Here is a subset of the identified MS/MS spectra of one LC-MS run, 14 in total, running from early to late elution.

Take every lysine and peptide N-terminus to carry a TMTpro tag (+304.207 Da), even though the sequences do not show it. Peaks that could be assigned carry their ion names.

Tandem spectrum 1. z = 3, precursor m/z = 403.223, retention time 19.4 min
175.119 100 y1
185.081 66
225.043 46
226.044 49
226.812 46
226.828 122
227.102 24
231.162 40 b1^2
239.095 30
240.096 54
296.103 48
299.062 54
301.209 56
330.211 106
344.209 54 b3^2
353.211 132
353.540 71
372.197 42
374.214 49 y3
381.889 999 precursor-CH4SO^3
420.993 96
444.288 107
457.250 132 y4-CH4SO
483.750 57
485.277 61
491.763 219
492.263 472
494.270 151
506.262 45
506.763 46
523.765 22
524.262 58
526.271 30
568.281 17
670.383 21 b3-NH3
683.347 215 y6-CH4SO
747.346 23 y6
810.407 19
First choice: RPEM(+15.99)AQR (90%)
Mods: oxidation on M4
Bonds covered: 4 of 6
Residues the ladder does not order: P2-E3, A5-Q6

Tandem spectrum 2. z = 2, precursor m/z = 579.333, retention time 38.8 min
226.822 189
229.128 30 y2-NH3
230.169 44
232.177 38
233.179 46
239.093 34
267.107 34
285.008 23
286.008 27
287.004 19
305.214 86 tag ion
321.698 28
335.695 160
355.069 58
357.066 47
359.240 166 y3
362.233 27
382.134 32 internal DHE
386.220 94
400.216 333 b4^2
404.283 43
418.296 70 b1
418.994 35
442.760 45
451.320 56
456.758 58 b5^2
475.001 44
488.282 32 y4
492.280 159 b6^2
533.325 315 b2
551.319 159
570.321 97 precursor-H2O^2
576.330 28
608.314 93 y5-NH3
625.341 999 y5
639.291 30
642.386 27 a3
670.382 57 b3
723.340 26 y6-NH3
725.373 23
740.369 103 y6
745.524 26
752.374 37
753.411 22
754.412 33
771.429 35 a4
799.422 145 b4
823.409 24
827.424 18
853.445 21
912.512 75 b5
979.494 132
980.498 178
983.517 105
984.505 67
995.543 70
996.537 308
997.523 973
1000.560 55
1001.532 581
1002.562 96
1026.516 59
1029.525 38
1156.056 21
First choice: LDHEIAR (99%)
Mods: only the fixed ones
Bonds covered: 6 of 6
Residues the ladder does not order: none

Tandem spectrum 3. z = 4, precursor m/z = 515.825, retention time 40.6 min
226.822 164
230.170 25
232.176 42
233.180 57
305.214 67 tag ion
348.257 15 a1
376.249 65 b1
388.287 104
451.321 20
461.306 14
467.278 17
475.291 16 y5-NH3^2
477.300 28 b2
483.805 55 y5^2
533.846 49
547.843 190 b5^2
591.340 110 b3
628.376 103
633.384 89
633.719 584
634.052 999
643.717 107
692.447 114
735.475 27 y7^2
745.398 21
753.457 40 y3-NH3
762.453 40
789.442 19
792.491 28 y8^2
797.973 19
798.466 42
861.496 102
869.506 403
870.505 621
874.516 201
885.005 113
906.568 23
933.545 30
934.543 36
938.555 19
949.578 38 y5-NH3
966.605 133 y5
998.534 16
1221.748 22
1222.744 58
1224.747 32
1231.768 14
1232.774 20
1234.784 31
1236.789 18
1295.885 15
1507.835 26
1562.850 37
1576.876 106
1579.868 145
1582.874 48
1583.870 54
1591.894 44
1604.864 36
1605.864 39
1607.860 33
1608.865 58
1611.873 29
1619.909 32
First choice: ATNAKPVYKR (90%)
Mods: only the fixed ones
Bonds covered: 4 of 9
Residues the ladder does not order: A4-K5, P6-R10

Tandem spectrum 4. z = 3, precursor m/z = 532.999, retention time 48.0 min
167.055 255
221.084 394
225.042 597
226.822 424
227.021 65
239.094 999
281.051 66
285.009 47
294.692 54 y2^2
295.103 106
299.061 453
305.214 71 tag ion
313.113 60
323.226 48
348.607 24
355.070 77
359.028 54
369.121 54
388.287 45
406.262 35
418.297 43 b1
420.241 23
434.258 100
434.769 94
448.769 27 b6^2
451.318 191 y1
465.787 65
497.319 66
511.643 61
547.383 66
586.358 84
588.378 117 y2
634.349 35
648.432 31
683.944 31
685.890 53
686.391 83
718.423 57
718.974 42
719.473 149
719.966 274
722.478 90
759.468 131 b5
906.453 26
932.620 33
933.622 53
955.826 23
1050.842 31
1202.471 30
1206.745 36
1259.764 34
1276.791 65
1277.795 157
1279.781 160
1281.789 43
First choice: IIGNGHLHK (90%)
Mods: only the fixed ones
Bonds covered: 5 of 8
Residues the ladder does not order: I2-G5

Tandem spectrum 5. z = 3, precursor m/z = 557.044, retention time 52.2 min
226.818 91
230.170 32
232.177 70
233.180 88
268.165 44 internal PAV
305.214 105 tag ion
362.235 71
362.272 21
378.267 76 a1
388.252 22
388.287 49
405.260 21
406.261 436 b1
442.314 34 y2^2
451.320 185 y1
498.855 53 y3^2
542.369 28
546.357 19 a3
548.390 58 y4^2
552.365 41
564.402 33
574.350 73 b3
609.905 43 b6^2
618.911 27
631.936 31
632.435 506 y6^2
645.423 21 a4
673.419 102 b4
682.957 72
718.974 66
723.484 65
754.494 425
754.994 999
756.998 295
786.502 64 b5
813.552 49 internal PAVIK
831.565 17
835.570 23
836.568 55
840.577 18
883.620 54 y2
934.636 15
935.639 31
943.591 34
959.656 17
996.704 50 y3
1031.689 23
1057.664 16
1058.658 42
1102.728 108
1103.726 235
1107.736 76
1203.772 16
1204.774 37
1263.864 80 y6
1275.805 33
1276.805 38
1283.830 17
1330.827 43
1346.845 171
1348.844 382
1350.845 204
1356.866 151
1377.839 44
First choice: TPAVIKK (98%)
Mods: only the fixed ones
Bonds covered: 5 of 6
Residues the ladder does not order: P2-A3

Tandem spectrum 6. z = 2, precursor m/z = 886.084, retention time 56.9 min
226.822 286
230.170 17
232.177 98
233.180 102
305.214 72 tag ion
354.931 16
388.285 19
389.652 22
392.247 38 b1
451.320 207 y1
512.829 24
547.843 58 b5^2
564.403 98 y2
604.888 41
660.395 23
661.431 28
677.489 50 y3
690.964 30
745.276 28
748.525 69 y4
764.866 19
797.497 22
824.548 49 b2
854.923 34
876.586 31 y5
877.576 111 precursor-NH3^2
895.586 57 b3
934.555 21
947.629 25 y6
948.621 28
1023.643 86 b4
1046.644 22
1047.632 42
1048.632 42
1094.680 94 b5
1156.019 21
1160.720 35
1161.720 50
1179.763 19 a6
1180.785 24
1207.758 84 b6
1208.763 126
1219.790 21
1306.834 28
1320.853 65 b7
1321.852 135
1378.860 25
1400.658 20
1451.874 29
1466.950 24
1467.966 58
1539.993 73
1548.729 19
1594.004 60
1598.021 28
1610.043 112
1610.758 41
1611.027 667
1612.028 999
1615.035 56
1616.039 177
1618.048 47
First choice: SKAQALLK (99%)
Mods: only the fixed ones
Bonds covered: 7 of 7
Residues the ladder does not order: none

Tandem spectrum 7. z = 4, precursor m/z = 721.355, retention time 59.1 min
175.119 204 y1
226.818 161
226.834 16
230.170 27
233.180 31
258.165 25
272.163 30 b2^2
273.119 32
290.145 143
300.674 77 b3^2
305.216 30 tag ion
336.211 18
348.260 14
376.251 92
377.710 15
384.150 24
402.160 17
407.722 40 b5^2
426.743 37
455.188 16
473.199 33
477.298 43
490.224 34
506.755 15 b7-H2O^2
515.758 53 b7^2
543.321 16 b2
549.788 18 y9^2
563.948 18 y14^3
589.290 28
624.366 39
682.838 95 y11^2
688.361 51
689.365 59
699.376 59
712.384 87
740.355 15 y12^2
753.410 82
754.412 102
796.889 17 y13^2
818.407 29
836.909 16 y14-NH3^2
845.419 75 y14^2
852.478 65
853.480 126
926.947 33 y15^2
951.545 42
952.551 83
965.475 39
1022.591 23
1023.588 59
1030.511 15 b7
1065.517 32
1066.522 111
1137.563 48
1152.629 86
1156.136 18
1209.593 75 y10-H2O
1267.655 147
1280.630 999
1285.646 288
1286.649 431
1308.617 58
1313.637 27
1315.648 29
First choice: THGVDTDYPLDHEFITGGEYRR (90%)
Mods: only the fixed ones
Bonds covered: 10 of 21
Residues the ladder does not order: T1-H2, V4-D5, T6-D7, H12-E13, F14-R21
Likely interfering peptide: ATFEVVAEDR [z=2] - 290.15 y2; 477.30 b2; 490.22 y4; 589.29 y5; 624.37 b3; 688.36 y6; 753.41 b4; 852.48 b5; 951.55 b6; 1065.52 y9

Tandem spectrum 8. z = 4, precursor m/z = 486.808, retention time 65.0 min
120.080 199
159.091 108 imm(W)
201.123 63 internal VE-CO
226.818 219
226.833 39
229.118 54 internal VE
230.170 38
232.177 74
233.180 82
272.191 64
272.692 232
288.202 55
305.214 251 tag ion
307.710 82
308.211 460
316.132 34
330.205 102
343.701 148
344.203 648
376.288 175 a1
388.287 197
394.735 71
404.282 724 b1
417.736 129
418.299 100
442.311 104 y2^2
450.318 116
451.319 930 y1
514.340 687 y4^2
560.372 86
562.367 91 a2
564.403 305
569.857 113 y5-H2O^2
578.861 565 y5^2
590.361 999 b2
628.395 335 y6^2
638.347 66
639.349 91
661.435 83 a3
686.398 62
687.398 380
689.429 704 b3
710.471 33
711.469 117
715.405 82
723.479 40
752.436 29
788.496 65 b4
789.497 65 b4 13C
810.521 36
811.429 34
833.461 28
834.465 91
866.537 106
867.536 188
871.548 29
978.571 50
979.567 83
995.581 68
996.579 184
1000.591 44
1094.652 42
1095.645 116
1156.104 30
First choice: VWVVEGSKK (99%)
Mods: only the fixed ones
Bonds covered: 7 of 8
Residues the ladder does not order: G6-S7

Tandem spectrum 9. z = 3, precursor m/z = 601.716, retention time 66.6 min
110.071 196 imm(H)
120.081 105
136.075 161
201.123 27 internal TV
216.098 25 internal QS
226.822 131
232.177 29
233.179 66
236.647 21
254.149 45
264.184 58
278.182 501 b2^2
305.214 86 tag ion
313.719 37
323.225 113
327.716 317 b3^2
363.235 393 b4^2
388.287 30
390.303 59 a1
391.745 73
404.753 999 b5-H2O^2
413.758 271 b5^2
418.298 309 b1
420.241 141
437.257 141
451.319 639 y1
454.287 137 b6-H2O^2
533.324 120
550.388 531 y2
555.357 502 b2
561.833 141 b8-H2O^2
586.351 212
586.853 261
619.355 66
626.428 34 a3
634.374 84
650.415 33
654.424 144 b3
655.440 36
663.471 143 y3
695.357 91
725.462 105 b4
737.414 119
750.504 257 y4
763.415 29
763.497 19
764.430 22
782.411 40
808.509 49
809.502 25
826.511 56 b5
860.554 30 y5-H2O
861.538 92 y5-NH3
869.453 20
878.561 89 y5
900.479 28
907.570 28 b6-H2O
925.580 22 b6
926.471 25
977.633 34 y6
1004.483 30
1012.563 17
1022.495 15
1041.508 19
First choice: IHVATVQSLVK (99%)
Mods: only the fixed ones
Bonds covered: 10 of 10
Residues the ladder does not order: none

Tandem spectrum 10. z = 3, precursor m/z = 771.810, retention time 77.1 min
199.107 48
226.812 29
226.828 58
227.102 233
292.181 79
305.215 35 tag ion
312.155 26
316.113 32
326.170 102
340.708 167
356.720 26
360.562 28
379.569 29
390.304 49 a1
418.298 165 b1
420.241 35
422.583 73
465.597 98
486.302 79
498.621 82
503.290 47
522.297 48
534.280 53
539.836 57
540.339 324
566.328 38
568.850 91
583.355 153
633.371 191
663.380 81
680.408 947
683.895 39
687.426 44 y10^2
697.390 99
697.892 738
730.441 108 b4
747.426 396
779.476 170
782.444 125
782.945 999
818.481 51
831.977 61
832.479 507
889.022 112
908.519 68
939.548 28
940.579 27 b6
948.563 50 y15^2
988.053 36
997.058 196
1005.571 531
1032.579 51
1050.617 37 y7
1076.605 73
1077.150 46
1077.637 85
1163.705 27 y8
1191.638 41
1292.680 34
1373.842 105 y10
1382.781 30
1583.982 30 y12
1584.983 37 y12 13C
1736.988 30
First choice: LPSQPLPIIGSGKIER (90%)
Mods: only the fixed ones
Bonds covered: 5 of 15
Residues the ladder does not order: P2-Q4, P5-L6, P7-I8, G10-R16

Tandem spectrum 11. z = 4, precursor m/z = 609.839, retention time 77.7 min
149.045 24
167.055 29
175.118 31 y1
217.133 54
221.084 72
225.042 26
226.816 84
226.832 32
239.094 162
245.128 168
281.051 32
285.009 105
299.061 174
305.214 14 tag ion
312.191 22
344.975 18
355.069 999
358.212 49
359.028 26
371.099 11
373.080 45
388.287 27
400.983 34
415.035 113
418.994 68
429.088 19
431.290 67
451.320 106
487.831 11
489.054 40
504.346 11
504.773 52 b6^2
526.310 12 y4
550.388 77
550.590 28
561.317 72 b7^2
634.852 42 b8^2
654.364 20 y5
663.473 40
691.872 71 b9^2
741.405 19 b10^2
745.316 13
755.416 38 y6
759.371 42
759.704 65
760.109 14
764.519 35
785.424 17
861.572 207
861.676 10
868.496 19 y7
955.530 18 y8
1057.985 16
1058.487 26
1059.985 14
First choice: RGTPYEIFNVSLTQTLHR (90%)
Mods: only the fixed ones
Bonds covered: 10 of 17
Residues the ladder does not order: R1-E6, T15-H17

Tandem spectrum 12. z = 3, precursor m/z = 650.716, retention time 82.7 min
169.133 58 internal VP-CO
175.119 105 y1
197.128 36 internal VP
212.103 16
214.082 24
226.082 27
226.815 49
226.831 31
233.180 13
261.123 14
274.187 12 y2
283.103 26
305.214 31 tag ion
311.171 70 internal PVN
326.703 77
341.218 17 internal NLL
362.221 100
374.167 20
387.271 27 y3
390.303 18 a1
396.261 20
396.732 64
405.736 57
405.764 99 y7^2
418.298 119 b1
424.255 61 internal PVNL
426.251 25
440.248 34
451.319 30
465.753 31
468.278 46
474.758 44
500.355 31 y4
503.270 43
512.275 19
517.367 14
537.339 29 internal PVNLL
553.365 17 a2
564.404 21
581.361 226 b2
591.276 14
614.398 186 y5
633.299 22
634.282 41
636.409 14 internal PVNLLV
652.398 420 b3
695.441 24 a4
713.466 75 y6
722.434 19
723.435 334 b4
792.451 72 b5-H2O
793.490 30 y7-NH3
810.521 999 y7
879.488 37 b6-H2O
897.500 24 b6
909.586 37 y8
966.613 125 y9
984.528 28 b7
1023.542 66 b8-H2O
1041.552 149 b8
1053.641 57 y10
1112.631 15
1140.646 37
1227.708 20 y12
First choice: LYAASSSGVPVNLLVR (99%)
Mods: only the fixed ones
Bonds covered: 14 of 15
Residues the ladder does not order: none

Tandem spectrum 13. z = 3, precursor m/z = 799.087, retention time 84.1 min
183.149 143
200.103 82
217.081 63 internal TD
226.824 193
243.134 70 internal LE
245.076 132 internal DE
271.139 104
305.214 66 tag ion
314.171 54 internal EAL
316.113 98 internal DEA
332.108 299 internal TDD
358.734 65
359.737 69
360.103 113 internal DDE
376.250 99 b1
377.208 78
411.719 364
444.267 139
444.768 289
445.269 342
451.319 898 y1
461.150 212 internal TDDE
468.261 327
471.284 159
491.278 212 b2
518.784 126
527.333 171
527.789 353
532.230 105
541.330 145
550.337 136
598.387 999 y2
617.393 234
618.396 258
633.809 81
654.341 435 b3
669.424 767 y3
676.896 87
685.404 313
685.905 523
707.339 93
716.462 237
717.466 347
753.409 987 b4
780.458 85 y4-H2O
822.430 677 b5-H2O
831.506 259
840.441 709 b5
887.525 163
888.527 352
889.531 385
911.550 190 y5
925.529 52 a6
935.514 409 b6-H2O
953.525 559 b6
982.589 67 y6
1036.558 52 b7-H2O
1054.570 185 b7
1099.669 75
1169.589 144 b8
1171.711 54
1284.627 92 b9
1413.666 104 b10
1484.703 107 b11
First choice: ADYVSITDDEALEAFK (99%)
Mods: only the fixed ones
Bonds covered: 14 of 15
Residues the ladder does not order: L12-E13

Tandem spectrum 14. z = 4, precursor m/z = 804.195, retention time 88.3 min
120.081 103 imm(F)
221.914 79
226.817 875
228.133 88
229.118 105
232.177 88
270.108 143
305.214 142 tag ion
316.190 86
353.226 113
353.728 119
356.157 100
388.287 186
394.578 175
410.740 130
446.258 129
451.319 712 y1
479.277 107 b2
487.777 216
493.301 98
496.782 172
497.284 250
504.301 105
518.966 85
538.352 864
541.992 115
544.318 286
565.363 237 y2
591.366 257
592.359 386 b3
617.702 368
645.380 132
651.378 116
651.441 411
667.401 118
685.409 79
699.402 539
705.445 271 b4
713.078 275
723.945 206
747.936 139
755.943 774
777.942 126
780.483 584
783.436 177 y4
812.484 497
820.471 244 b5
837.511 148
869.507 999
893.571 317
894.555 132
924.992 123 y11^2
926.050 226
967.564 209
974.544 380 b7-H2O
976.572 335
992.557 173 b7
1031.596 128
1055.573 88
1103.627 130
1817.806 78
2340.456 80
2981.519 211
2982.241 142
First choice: SSILDATIFLADKNDFAAM(+15.99)NK (90%)
Mods: oxidation on M19
Bonds covered: 9 of 20
Residues the ladder does not order: S1-S2, A6-T7, I8-L10, A11-A17, A18-M19

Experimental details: Proteins were cut into peptides with trypsin. Instrument: Orbitrap Fusion Lumos.